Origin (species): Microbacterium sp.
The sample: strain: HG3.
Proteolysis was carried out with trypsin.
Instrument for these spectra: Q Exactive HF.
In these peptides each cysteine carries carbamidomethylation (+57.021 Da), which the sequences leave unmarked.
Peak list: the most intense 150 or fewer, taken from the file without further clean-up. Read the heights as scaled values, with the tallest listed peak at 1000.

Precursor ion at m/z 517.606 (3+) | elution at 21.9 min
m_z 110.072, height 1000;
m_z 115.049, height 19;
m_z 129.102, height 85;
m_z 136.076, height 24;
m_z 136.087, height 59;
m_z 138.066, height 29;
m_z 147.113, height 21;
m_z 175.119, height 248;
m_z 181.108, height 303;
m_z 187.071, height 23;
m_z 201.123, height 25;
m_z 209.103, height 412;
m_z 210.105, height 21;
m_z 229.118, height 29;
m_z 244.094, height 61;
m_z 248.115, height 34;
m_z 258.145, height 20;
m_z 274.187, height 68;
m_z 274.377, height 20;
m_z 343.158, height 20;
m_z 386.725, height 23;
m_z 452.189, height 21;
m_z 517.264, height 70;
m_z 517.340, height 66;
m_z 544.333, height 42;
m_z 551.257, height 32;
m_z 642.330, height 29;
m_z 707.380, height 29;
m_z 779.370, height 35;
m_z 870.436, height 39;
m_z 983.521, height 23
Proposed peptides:
1. HAGGEVLDIDNVRR, very strong
Modified residues: none
Chemical formula: C64H107N23O22
Explained intensity: 84%
Cleavages seen: 7 of 13
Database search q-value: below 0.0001
Measured neutral mass: 1549.796 Da
Marked peaks: [(110.072, "imm. H"), (209.103, "b2"), (181.108, "a2"), (175.119, "y1"), (244.094, "internal GGE"), (544.333, "y4"), (870.436, "y7-NH3"), (779.370, "b8"), (248.115, "b3-H2O"), (551.257, "b6"), (229.118, "internal EV"), (707.380, "y13++"), (642.330, "y5-NH3"), (201.123, "internal EV-CO"), (386.725, "y6++"), (187.071, "internal GE"), (983.521, "y8-NH3"), (452.189, "b5"), (210.105, "b2 iso1"), (343.158, "internal IDN"), (115.049, "internal GG")]